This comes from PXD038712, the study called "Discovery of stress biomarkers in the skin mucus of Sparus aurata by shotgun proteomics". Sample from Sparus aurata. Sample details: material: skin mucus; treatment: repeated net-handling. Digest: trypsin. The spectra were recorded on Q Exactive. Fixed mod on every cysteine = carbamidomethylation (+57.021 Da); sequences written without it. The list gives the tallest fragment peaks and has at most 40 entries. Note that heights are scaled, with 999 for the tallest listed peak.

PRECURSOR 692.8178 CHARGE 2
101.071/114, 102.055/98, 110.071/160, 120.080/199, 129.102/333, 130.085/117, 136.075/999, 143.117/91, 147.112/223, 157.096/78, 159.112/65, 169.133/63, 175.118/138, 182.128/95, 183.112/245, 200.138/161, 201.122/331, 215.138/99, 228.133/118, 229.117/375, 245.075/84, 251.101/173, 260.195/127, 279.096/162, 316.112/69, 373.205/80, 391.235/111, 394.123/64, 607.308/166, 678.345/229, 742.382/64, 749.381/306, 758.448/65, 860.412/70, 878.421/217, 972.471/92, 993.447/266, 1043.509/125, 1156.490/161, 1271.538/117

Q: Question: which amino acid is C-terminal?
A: Residue: lysine (K).

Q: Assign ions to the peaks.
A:
y1: 147.112
y2: 260.195
y3: 391.235
y5: 607.308
y6: 678.345
y7: 749.381
y8: 878.421
y9: 993.447
y11: 1271.538
b2: 229.117
y1-18: 129.102
y1-17: 130.085
y8-18: 860.412
a2: 201.122
internal DE: 245.075
internal DY-28: 251.101
internal DY: 279.096
internal DEA: 316.112
internal DYD: 394.123
imm. E: 102.055
imm. Y: 136.075

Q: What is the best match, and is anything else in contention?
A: LDYDEAASEMLK, near certain, 99%

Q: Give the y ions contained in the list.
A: y1, y2, y3, y5, y6, y7, y8, y9 and y11.

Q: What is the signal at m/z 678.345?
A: m/z 678.345 represents y6, namely the last 6 residues (ASEMLK), charge 1+.

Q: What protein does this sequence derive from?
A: ST13 Hsp70 interacting protein (st13, A0A671VZD4), residues 217 to 228.

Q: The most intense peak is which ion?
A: m/z 136.075 is identified as imm. Y, representing the immonium ion of tyrosine.